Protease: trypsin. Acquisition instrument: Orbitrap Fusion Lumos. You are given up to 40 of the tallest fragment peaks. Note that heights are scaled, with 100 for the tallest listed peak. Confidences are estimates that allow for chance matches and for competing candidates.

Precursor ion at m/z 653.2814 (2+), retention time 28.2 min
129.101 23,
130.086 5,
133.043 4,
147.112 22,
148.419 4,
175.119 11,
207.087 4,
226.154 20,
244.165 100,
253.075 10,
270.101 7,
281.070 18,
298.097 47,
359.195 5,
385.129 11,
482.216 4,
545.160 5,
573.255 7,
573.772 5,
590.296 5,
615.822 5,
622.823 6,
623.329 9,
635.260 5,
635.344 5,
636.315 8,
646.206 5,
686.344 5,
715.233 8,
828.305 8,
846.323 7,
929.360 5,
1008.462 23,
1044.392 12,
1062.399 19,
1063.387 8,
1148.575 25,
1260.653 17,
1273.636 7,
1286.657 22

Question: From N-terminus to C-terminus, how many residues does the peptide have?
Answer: Peptide length = 11 residues.

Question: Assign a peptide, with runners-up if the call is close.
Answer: C(cam)HSC(cam)TSLTDPK
Match probability: 99%

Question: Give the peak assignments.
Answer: {"y1-H2O+": 129.101, "y1-NH3+": 130.086, "a1+": 133.043, "y1+": 147.112, "y2-H2O+": 226.154, "y2+": 244.165, "a2+": 270.101, "b2+": 298.097, "y3+": 359.195, "b3+": 385.129, "b4+": 545.160, "b5+": 646.206, "b6-H2O+": 715.233, "b7-H2O+": 828.305, "b7+": 846.323, "b8-H2O+": 929.360, "y9+": 1008.462, "b9-H2O+": 1044.392, "b9+": 1062.399}

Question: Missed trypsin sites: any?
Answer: Zero.

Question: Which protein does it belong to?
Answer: Uncharacterized protein (g.24500, A0A1B6FV14, Cuerna arida), residues 64 to 74.